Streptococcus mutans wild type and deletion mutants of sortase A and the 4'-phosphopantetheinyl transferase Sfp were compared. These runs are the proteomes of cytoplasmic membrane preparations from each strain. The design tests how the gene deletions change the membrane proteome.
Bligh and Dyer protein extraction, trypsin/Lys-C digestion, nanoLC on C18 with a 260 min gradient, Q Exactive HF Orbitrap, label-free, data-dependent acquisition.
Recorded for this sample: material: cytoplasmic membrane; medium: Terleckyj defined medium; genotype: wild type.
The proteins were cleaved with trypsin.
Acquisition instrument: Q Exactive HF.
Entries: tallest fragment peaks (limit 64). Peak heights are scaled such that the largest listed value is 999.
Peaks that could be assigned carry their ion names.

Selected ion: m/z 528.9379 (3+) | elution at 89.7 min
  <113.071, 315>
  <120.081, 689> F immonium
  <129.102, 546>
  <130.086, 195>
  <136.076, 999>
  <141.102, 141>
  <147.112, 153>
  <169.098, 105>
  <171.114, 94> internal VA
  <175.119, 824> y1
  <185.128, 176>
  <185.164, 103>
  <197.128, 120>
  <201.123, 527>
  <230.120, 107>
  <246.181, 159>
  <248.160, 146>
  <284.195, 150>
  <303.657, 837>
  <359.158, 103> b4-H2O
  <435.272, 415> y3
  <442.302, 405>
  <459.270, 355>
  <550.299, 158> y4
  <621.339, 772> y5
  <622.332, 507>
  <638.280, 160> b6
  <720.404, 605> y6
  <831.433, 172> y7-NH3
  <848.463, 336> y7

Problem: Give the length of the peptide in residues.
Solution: 14 residues in total.

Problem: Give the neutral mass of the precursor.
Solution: 1583.792 Da, the result of (m/z minus 1.00728) times 3.

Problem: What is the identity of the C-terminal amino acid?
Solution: Arginine [R].

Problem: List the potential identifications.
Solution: TSSTFNVQVADFIR
Confidence: 0.99